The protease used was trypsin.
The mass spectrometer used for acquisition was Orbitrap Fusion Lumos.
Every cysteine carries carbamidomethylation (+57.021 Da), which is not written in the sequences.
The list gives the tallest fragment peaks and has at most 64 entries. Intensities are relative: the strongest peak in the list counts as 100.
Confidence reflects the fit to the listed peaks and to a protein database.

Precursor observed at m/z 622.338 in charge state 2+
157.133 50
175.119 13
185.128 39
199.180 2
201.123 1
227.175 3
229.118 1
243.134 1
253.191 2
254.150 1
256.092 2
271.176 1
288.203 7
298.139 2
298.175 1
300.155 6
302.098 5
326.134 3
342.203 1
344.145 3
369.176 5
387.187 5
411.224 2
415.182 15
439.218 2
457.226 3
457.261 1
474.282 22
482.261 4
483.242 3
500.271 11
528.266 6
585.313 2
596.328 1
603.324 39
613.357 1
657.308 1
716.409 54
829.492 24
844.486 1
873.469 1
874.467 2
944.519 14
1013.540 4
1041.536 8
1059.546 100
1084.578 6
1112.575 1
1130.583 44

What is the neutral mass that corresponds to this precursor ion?
(m/z − 1.00728) × 2 = 1242.661 Da.

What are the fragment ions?
mz,ion
175.119,y1
288.203,y2
474.282,y3
603.324,y4
716.409,y5
829.492,y6
944.519,y7
1059.546,y8
1130.583,y9
185.128,b2
300.155,b3
415.182,b4
528.266,b5
271.176,y2-17
585.313,y4-18
1041.536,y8-18
1112.575,y9-18
157.133,a2
387.187,a4
500.271,a5
199.180,internal LL-28
201.123,internal DL-28
227.175,internal LL
229.118,internal DL
243.134,internal LE
302.098,internal AS(+27.99)D
326.134,internal S(+27.99)DL-18
342.203,internal DLL
344.145,internal S(+27.99)DL
457.226,internal S(+27.99)DLL

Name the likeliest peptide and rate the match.
- LAS(+27.99)DLLEWIR (0.90)

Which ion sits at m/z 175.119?
The ion y1 gives the peak at m/z 175.119; it corresponds to the last residue (R), charge 1+.